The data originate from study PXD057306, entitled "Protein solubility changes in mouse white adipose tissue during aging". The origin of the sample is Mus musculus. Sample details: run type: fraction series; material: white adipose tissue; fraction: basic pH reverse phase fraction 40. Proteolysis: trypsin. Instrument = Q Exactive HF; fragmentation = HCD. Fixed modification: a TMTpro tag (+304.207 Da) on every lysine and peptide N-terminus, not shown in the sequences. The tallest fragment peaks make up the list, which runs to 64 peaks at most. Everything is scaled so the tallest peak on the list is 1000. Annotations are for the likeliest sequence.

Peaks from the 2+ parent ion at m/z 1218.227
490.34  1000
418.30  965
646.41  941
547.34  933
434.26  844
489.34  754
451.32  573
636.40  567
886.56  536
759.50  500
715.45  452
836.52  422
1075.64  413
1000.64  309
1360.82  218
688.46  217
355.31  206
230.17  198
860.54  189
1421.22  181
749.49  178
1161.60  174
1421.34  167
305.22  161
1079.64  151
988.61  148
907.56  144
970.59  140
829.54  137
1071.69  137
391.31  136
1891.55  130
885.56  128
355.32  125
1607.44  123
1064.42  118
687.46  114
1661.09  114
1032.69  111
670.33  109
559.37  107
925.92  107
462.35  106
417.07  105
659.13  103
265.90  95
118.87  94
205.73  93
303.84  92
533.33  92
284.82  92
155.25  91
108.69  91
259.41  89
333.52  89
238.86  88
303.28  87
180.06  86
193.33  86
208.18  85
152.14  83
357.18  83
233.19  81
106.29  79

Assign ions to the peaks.
| m/z | ion |
|---|---|
| 451.32 | y1 |
| 636.40 | y3 |
| 749.49 | y4 |
| 836.52 | y5 |
| 907.56 | y6 |
| 1079.64 | y8 |
| 1360.82 | y11 |
| 434.26 | b1 |
| 547.34 | b2 |
| 646.41 | b3 |
| 759.50 | b4 |
| 860.54 | b5 |
| 988.61 | b6 |
| 1075.64 | b7 |
| 970.59 | b6-18 |
| 305.22 | intact tag |

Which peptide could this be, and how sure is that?
EIVLTQSPAITAASLGQK
Probability correct: 99%

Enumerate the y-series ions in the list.
y1, y3, y4, y5, y6, y8 and y11.